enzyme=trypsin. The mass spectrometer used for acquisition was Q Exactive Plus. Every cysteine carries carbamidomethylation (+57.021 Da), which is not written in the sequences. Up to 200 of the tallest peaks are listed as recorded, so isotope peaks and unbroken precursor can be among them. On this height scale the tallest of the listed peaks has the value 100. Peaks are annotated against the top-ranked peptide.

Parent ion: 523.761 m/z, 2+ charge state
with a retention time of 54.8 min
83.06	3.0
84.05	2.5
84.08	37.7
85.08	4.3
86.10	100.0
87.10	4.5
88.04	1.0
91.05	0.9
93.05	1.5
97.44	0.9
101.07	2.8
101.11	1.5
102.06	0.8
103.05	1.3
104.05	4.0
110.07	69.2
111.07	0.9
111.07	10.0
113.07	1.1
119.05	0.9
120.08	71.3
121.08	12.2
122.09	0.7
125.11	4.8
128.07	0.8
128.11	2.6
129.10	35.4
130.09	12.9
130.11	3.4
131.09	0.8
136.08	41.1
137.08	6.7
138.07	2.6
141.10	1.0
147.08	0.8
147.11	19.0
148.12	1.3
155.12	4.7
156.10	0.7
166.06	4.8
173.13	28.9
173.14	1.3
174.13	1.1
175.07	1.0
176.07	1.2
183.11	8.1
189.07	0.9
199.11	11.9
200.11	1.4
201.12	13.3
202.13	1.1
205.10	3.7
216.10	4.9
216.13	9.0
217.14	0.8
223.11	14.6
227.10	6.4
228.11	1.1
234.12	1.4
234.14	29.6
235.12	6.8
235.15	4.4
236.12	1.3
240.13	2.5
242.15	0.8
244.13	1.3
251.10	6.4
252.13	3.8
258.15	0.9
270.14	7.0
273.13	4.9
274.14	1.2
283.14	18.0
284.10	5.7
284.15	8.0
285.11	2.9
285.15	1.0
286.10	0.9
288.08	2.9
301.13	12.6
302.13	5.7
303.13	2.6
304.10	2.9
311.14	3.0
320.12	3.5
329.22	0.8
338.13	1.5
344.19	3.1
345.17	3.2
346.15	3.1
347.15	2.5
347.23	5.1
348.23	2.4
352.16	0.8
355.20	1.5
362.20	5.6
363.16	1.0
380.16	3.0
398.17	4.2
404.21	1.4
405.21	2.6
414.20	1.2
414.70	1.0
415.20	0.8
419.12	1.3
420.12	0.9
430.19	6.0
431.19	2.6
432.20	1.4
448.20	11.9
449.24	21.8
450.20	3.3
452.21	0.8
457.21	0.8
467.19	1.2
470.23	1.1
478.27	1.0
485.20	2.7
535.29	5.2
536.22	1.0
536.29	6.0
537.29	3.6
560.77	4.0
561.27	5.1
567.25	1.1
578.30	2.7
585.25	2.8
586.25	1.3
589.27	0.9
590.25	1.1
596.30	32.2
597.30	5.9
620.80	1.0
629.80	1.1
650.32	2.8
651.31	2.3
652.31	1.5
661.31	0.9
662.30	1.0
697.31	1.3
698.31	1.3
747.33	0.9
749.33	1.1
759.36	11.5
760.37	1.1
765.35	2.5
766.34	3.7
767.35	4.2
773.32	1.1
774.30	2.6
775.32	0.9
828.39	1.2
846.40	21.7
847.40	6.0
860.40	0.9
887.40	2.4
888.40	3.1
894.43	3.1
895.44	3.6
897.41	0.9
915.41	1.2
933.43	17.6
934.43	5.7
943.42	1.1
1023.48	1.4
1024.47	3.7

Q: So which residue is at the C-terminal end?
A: K, lysine.

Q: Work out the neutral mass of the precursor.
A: The expression (m/z − 1.00728) × 2 evaluates to 1045.507 Da.

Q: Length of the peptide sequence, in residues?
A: 9 residues long.

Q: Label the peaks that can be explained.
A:
m/z 147.11: y1+ +K
m/z 234.14: y2+ +S
m/z 362.20: y3+ +Q
m/z 596.30: y5+ +FS
m/z 759.36: y6+ +Y
m/z 846.40: y7+ +S
m/z 933.43: y8+ +S
m/z 201.12: b2+ +LS
m/z 129.10: y1-H2O+
m/z 130.09: y1-NH3+
m/z 216.13: y2-H2O+
m/z 344.19: y3-H2O+
m/z 345.17: y3-NH3+
m/z 578.30: y5-H2O+
m/z 828.39: y7-H2O+
m/z 414.70: y7-H2O++
m/z 915.41: y8-H2O+
m/z 183.11: b2-H2O+
m/z 270.14: b3-H2O+
m/z 173.13: a2+
m/z 147.08: internal SS-CO
m/z 175.07: internal SS
m/z 216.10: internal SQ
m/z 223.11: internal SY-CO
m/z 251.10: internal SY
m/z 303.13: internal SQS
m/z 320.12: internal SSY-H2O
m/z 338.13: internal SSY
m/z 363.16: internal FSQ
m/z 380.16: internal SYF-H2O
m/z 398.17: internal SYF
m/z 450.20: internal FSQS
m/z 485.20: internal SSYF
m/z 84.05: immonium Q-NH3
m/z 84.08: immonium K-NH3
m/z 86.10: immonium L/I
m/z 101.07: immonium Q
m/z 101.11: immonium K
m/z 120.08: immonium F
m/z 136.08: immonium Y
m/z 85.08: immonium K-NH3 M+1
m/z 87.10: immonium L/I M+1
m/z 121.08: immonium F M+1
m/z 122.09: immonium F M+2
m/z 130.11: y1-H2O+ M+1
m/z 131.09: y1-NH3+ M+1
m/z 137.08: immonium Y M+1
m/z 148.12: y1+ M+1
m/z 174.13: a2+ M+1
m/z 202.13: b2+ M+1
m/z 217.14: y2-H2O+ M+1
m/z 235.15: y2+ M+1
m/z 415.20: y7-H2O++ M+1
m/z 597.30: y5+ M+1
m/z 760.37: y6+ M+1
m/z 847.40: y7+ M+1
m/z 934.43: y8+ M+1

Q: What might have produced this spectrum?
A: LSSYFSQSK
Match confidence: high, 99%
Likely also present: FYHPEKDDGMLSK (3+), giving b2+ 311.14, y3+ 347.23, b3+ 448.20, y4+ 478.27, y5+ 535.29, y6+ 650.32, y7+ 765.35